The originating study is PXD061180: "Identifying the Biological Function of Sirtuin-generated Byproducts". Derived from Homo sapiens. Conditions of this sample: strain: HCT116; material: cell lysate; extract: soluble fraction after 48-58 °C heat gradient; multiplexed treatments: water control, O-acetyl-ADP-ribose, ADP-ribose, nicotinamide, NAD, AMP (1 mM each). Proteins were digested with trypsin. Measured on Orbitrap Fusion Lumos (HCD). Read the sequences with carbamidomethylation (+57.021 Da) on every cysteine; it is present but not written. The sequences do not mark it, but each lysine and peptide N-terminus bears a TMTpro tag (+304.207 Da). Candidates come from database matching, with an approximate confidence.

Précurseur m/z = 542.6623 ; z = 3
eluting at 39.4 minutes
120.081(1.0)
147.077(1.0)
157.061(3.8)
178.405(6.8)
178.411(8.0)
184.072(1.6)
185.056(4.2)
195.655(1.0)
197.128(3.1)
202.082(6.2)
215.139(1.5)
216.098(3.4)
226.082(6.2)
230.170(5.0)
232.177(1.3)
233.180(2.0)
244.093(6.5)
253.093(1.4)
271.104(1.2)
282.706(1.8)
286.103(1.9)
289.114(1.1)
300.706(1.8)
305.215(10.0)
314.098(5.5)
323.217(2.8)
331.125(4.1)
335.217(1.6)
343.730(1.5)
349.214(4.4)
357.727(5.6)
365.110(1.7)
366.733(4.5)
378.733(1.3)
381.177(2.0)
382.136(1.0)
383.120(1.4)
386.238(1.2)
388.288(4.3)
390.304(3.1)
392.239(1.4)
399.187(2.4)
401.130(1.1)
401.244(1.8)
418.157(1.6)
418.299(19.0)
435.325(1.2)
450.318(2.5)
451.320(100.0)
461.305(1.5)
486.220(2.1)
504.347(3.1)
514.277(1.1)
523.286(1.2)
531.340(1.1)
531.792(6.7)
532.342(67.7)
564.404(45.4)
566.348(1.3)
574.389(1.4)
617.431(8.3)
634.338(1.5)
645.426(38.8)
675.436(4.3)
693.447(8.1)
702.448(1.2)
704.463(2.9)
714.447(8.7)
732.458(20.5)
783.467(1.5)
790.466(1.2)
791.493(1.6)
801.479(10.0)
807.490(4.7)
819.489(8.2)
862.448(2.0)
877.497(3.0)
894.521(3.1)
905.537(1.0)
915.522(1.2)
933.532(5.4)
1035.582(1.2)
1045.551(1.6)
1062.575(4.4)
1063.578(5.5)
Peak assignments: y1+ +K 451.320 | y2+ +L 564.404 | y2++ 282.706 | y3+ +E 693.447 | y4+ +N 807.490 | y5+ +S 894.521 | b1+ +L 418.299 | b2+ +N 532.342 | b3+ +L 645.426 | b4+ +S 732.458 | b5+ +S 819.489 | b6+ +N 933.532 | b7+ +E 1062.575 | y3-H2O+ 675.436 | y4-NH3+ 790.466 | y5-NH3+ 877.497 | b4-H2O+ 714.447 | b5-H2O+ 801.479 | b6-H2O+ 915.522 | b7-NH3+ 1045.551 | a1+ 390.304 | a2+ 504.347 | a3+ 617.431 | a4+ 704.463 | a5+ 791.493 | a6+ 905.537 | internal-SN-H2O 184.072 | internal-SN 202.082 | internal-NE-CO 216.098 | internal-NE-H2O 226.082 | internal-NE 244.093 | internal-SSN-H2O 271.104 | internal-SSN 289.114 | internal-SNE 331.125 | internal-SSNE 418.157 | whole tag 305.215 | b7+ isotope 1063.578
Proposed sequence: LNLSSNELK (firm)
Chemical formula: C59[13C]14H126N14[15N]4O22
Calculated monoisotopic mass: 1624.9645 Da
Matched intensity: 78%
Bond coverage: 8 of 8
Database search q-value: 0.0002
Protein match: Leucine-rich repeat-containing protein 40 (LRRC40, Q9H9A6)
Species: Homo sapiens
Observed mass: 1624.965 Da
Residues the ladder does not order: none